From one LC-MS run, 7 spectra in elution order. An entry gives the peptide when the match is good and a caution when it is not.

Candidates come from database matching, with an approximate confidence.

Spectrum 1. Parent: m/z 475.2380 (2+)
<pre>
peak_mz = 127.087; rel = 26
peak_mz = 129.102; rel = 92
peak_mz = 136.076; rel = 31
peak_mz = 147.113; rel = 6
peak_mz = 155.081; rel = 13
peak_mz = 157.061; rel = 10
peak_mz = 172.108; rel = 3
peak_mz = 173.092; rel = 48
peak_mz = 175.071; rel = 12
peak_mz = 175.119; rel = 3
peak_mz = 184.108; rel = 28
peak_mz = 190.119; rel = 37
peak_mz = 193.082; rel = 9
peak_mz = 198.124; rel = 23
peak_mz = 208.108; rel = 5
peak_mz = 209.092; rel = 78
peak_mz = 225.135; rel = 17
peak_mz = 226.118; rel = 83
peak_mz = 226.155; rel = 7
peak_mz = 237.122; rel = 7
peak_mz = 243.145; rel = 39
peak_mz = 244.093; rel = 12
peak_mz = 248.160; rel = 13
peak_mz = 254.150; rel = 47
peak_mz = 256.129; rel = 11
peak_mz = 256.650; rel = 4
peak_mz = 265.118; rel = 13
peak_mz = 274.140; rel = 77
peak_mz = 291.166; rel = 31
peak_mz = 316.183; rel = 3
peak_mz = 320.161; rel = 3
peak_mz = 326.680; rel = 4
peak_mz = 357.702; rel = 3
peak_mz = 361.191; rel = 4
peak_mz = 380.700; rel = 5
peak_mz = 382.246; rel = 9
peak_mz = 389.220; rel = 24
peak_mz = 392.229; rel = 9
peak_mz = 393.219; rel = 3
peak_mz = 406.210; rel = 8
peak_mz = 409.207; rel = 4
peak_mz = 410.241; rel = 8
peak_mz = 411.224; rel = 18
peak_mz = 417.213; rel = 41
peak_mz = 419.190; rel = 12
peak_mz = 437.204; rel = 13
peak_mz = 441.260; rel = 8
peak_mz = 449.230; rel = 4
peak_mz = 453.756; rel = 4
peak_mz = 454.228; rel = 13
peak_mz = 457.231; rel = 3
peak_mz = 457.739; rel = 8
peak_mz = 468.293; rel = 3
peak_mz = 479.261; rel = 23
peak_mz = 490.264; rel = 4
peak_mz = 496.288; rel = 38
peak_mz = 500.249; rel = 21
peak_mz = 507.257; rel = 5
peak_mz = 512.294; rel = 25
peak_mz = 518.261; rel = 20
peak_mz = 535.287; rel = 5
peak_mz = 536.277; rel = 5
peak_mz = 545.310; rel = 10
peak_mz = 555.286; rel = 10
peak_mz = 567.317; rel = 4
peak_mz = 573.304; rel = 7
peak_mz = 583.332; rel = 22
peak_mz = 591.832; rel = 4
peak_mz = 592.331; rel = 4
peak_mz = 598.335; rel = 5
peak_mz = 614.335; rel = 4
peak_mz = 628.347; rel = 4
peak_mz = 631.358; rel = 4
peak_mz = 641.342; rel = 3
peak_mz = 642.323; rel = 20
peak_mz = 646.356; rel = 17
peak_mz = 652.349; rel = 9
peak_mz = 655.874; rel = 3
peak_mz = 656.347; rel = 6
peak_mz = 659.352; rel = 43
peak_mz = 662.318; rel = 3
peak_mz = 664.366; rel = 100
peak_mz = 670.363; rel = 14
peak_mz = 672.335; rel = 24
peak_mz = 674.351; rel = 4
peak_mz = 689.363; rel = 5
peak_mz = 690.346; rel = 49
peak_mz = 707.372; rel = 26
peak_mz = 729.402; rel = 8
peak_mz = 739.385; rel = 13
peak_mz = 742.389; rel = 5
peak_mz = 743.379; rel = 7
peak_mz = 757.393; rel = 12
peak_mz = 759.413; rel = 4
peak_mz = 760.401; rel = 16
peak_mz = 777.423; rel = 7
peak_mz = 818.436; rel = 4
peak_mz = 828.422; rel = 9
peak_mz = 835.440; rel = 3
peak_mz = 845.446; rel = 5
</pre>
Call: [+43.0058]-RAAVAASSSS (unlikely, 35%) / anything else (likely, 65%)
Labelled peaks: [(193.08, "y2"), (441.26, "b4"), (512.29, "b5"), (256.65, "b5^2"), (583.33, "b6"), (670.36, "b7"), (757.39, "b8"), (175.07, "y2-18"), (652.35, "b7-18"), (326.68, "b7-18^2"), (739.39, "b8-18"), (729.40, "a8")]

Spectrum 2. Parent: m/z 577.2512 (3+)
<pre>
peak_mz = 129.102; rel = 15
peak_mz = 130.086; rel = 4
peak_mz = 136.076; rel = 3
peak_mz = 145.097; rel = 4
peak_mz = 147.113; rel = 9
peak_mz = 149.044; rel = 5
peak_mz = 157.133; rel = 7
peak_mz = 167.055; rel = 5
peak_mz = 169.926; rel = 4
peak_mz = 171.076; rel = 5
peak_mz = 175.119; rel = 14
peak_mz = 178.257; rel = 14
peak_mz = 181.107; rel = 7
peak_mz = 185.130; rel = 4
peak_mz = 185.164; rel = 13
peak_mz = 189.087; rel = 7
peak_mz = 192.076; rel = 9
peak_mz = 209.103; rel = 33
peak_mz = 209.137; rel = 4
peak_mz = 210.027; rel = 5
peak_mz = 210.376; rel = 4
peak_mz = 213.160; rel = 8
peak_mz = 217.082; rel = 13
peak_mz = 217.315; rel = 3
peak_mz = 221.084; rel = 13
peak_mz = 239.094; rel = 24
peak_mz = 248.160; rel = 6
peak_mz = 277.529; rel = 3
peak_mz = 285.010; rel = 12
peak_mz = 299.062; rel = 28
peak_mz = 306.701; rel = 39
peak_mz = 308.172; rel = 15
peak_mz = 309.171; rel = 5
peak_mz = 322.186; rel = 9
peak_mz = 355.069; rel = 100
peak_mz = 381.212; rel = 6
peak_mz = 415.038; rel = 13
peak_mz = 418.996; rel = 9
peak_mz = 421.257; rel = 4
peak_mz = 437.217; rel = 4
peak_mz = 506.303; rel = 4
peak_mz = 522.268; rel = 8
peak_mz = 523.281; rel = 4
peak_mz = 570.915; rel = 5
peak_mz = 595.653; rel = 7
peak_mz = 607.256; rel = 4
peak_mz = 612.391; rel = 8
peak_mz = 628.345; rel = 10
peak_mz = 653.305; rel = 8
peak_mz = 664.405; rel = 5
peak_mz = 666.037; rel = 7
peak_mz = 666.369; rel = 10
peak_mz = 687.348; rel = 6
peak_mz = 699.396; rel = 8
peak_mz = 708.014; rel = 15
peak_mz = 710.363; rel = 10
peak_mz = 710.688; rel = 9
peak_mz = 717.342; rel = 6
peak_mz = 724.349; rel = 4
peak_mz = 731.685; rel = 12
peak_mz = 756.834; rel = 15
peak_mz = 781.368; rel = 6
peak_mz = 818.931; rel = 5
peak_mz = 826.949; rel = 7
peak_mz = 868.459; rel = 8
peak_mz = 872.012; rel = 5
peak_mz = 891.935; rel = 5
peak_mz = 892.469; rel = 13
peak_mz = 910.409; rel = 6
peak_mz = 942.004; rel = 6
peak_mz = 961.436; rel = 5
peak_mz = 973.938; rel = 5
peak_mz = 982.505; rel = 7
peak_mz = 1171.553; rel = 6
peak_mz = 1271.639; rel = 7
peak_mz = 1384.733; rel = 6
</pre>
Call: TDSEEKEEQMAEFR picked at isotope +1 (probable, 90%)
Labelled peaks: [(175.12, "y1"), (322.19, "y2"), (522.27, "y4"), (653.31, "y5"), (781.37, "y6"), (910.41, "y7"), (756.83, "y12^2"), (217.08, "b2"), (189.09, "a2"), (570.92, "precursor-18^3")]

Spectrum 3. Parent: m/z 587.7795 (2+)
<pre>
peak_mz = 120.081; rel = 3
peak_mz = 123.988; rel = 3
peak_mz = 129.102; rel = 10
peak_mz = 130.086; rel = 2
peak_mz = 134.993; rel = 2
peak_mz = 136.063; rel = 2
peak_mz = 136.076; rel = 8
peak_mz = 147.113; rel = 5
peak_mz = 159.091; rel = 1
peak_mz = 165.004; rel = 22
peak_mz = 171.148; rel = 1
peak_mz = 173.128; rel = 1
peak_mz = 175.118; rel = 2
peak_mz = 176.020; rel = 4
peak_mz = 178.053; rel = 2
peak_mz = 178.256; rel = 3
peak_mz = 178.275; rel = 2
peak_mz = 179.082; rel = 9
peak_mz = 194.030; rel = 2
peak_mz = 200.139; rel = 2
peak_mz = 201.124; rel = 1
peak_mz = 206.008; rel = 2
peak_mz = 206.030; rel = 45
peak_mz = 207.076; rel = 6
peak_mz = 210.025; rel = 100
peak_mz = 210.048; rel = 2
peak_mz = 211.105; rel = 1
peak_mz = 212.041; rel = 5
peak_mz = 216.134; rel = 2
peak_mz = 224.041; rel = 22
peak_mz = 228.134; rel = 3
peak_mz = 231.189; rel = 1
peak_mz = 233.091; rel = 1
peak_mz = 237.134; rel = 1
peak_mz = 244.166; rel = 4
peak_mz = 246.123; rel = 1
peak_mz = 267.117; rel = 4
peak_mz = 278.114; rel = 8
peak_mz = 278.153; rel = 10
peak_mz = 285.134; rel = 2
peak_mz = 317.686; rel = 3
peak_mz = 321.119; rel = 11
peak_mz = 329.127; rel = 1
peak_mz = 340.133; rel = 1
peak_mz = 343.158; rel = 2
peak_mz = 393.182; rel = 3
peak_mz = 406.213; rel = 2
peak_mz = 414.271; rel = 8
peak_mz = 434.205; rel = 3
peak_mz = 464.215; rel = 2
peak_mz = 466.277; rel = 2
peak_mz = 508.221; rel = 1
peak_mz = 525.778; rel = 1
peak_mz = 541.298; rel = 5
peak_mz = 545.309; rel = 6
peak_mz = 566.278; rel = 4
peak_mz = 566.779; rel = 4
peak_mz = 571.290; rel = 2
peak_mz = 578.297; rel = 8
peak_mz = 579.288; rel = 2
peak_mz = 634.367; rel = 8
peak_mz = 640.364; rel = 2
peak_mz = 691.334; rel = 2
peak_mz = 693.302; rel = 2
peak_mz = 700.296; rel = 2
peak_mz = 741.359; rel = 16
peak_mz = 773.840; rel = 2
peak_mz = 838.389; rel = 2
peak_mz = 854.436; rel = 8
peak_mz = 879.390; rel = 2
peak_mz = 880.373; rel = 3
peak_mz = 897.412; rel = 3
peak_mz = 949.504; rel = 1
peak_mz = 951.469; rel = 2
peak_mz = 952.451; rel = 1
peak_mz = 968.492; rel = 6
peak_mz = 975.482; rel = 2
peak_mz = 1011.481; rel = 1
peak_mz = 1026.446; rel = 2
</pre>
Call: [+43.0058]-YNLYGKDMK (probable, 90%)
Labelled peaks: [(147.11, "y1"), (278.15, "y2"), (393.18, "y3"), (578.30, "y5"), (741.36, "y6"), (854.44, "y7"), (968.49, "y8"), (207.08, "b1"), (321.12, "b2"), (434.21, "b3"), (897.41, "b7"), (129.10, "y1-18"), (130.09, "y1-17"), (951.47, "y8-17"), (179.08, "a1"), (406.21, "a3"), (464.22, "int. YGKD"), (136.08, "immonium Y")]

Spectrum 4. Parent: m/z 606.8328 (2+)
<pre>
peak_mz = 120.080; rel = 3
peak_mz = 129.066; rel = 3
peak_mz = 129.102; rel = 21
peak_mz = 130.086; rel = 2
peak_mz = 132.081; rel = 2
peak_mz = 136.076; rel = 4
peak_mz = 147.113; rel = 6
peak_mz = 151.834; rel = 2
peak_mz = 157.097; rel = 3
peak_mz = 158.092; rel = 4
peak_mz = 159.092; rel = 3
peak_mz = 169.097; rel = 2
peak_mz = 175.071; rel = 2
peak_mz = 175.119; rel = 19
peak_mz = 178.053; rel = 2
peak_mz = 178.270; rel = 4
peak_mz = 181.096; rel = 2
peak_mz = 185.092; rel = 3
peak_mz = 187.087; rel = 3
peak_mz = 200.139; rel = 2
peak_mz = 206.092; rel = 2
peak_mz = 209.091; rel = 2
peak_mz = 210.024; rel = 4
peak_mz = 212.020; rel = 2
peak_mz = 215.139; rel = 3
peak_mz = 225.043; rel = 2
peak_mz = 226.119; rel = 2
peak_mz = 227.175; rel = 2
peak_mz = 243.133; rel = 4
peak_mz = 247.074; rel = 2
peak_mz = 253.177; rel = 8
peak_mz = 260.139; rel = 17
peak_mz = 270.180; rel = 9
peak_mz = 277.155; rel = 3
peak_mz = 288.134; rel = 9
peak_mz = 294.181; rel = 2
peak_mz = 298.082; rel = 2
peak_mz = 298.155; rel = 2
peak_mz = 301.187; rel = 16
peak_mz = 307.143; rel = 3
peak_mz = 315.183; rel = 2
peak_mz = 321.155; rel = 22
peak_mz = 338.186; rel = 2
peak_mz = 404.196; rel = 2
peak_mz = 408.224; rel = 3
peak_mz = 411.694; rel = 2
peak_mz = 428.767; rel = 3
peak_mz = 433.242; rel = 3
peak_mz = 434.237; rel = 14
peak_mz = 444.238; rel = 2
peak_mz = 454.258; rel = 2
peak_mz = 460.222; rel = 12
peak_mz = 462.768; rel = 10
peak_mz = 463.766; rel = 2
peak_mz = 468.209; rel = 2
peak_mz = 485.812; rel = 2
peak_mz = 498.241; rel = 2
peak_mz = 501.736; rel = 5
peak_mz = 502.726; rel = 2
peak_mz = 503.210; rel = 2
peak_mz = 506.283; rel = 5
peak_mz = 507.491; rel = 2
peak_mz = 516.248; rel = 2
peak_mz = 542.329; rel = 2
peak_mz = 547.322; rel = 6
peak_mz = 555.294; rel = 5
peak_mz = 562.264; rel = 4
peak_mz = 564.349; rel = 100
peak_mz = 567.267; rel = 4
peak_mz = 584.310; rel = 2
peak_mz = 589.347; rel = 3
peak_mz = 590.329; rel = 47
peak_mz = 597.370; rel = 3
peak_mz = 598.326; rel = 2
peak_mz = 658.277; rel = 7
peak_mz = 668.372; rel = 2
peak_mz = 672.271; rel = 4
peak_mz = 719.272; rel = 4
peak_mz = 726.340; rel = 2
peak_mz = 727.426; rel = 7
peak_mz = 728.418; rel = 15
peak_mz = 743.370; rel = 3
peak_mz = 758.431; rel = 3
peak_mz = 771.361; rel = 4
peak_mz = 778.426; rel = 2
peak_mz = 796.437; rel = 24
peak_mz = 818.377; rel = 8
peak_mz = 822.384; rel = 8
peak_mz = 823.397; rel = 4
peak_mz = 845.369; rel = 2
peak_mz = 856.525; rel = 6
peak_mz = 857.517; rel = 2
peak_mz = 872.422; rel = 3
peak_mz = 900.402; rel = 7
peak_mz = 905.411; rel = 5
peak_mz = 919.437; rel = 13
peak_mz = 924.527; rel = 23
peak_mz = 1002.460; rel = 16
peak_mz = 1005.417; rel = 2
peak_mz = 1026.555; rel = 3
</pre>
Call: TWKGAIFGGFK picked at isotope +1 (confident, 99%)
Labelled peaks: [(147.11, "y1"), (294.18, "y2"), (408.22, "y4"), (555.29, "y5"), (668.37, "y6"), (796.44, "y8"), (924.53, "y9"), (462.77, "y9^2"), (288.13, "b2"), (129.10, "y1-18"), (130.09, "y1-17"), (277.16, "y2-17"), (454.26, "y9-17^2"), (260.14, "a2"), (120.08, "immonium F"), (159.09, "immonium W")]

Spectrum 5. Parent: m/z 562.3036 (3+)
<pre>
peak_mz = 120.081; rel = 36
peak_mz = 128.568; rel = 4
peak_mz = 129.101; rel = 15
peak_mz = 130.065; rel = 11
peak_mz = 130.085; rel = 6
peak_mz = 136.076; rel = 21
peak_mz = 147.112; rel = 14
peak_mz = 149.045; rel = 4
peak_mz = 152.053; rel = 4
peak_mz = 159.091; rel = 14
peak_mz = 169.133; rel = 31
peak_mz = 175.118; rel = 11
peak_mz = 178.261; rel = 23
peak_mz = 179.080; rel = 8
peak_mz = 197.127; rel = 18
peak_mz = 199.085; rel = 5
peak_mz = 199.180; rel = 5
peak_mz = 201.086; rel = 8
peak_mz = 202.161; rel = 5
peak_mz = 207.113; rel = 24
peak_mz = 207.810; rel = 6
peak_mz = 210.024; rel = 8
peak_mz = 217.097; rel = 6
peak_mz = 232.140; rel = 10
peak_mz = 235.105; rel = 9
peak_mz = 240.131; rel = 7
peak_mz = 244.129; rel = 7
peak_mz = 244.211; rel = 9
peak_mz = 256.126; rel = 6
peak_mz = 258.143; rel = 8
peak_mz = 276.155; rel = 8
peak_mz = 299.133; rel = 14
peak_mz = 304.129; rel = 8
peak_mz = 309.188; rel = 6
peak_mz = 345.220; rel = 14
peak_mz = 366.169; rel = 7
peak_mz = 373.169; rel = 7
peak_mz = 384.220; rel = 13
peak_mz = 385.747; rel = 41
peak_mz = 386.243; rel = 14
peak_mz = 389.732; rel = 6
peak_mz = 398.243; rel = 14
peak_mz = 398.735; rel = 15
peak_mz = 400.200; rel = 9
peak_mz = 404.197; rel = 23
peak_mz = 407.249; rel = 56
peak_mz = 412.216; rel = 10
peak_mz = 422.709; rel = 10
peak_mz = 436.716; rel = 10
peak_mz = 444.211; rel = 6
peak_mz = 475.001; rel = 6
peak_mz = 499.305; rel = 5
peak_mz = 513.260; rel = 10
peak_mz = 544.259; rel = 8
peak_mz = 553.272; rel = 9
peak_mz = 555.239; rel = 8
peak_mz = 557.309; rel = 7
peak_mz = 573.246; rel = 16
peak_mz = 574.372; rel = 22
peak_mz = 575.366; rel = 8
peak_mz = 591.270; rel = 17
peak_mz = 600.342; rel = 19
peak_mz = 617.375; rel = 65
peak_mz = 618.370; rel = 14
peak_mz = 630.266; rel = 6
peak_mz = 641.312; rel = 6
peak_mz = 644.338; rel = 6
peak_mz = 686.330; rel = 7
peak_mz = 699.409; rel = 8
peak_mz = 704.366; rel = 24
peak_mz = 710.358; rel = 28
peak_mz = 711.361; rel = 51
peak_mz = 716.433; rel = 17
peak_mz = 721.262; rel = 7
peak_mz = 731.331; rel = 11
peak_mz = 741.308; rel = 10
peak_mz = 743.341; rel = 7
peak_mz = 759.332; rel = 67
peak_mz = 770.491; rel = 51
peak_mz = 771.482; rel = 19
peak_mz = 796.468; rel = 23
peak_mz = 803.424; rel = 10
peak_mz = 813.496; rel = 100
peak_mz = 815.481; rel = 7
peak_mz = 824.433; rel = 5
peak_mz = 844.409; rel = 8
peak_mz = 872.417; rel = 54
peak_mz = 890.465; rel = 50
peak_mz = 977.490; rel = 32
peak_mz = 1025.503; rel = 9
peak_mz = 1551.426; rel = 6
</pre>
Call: AEDKEWIPVTK[+43.0058]LGR (probable, 90%)
Labelled peaks: [(175.12, "y1"), (232.14, "y2"), (345.22, "y3"), (617.38, "y5"), (309.19, "y5^2"), (716.43, "y6"), (813.50, "y7"), (407.25, "y7^2"), (201.09, "b2"), (444.21, "b4"), (573.25, "b5"), (759.33, "b6"), (872.42, "b7"), (436.72, "b7^2"), (499.31, "y4-17"), (600.34, "y5-17"), (699.41, "y6-17"), (796.47, "y7-17"), (398.24, "y7-18^2"), (398.74, "y7-17^2"), (555.24, "b5-18"), (741.31, "b6-18"), (731.33, "a6"), (373.17, "int. EDK"), (557.31, "int. KEWI"), (159.09, "immonium W")]

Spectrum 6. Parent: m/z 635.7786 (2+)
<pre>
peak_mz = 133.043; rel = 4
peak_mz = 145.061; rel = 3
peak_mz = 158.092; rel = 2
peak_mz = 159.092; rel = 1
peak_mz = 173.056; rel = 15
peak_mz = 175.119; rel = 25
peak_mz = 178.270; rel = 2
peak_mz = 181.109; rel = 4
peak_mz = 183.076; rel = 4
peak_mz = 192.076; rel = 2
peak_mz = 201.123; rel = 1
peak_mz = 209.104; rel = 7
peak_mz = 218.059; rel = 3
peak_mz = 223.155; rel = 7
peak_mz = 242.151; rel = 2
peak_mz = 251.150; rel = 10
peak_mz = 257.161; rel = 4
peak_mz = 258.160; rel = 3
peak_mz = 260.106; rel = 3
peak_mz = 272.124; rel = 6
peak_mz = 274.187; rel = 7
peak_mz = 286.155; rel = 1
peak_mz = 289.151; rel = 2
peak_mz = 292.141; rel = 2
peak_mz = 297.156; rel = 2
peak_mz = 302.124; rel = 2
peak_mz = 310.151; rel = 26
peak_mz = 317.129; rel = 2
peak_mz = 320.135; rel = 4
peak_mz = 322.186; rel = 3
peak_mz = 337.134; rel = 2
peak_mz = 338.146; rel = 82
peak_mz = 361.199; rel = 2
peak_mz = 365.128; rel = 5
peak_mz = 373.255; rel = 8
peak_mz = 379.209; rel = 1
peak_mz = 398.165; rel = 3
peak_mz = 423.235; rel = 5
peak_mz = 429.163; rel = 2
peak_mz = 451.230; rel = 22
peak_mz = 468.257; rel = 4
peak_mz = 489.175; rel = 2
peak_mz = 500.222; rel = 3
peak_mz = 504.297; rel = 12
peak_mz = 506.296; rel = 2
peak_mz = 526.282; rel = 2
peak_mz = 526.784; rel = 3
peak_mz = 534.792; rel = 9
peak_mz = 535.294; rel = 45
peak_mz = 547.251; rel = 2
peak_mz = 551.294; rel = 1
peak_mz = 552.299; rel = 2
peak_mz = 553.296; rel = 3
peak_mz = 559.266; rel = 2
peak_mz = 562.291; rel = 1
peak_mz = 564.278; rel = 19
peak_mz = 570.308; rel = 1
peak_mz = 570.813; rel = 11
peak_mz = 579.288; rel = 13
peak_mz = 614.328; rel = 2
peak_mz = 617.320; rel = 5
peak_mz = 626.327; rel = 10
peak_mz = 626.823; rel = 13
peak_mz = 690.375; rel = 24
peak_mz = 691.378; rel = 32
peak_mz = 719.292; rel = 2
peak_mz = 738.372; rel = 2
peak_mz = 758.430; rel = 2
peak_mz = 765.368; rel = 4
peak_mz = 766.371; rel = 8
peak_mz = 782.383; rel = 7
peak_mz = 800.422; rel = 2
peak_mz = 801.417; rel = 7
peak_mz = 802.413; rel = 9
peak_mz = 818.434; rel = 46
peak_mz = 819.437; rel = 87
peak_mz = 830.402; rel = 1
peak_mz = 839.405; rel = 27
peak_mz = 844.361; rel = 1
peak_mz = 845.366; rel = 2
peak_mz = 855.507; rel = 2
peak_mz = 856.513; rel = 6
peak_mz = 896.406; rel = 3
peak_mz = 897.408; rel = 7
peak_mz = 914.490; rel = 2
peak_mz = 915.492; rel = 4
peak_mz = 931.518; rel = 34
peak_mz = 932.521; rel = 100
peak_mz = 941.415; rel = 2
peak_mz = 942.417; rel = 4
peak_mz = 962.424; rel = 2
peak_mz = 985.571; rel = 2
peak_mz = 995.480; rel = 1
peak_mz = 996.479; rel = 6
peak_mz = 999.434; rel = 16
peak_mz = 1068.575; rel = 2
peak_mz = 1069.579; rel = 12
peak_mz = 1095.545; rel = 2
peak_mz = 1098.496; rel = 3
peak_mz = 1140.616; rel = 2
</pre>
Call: [+43.0058]-EVC[+57.0215]GFAPYER (possible, 40%) / anything else (possible, 60%)
Labelled peaks: [(175.12, "y1"), (564.28, "y4"), (782.38, "y6"), (839.41, "y7"), (999.43, "y8"), (500.22, "y8^2"), (1098.50, "y9"), (173.06, "b1"), (272.12, "b2"), (489.18, "b4"), (158.09, "y1-17"), (286.16, "y2-18"), (547.25, "y4-17"), (145.06, "a1"), (133.04, "immonium C(cam)")]

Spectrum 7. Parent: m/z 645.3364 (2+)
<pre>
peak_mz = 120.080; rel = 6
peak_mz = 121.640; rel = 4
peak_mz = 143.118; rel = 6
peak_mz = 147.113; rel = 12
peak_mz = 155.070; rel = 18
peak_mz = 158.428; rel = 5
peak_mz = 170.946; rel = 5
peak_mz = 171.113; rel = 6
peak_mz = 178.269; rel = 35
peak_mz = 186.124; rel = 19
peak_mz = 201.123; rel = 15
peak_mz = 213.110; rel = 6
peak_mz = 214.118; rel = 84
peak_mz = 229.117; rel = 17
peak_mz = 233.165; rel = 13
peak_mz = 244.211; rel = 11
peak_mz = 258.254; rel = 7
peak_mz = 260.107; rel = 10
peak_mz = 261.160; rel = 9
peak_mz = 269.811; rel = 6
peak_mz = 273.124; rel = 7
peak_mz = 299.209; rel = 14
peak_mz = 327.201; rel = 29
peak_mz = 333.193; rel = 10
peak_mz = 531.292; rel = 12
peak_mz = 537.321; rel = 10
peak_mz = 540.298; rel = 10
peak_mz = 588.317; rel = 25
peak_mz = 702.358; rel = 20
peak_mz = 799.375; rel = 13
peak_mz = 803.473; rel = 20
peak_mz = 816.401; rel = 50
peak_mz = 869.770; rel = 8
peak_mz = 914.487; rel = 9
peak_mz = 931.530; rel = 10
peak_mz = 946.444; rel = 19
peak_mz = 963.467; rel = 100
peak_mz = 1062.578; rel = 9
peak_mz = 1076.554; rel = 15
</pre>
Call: [+43.0058]-GIIFNNGPTWK (probable, 85%) / anything else (unlikely, 15%)
Labelled peaks: [(147.11, "y1"), (333.19, "y2"), (531.29, "y4"), (816.40, "y7"), (963.47, "y8"), (1076.55, "y9"), (214.12, "b2"), (327.20, "b3"), (588.32, "b5"), (702.36, "b6"), (799.38, "y7-17"), (946.44, "y8-17"), (186.12, "a2"), (299.21, "a3"), (233.17, "int. IF-28"), (261.16, "int. IF"), (120.08, "immonium F")]

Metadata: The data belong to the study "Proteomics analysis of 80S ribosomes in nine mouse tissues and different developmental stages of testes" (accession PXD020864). The analysed material came from Mus musculus. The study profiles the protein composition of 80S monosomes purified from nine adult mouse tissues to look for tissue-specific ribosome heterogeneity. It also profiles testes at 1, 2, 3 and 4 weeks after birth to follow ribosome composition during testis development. 80S monosomes isolated; proteins extracted in urea buffer, trypsin digested, desalted on tC18 Sep-Pak; nanoLC (Easy-nLC 1200, PepMap C18 trap and 25 cm analytical column) coupled to Orbitrap Fusion Lumos. Sample conditions: material: liver; time: adult; extract: 80S ribosome (monosome) proteins. Protein digestion was performed with trypsin. Setup: Orbitrap Fusion Lumos, HCD.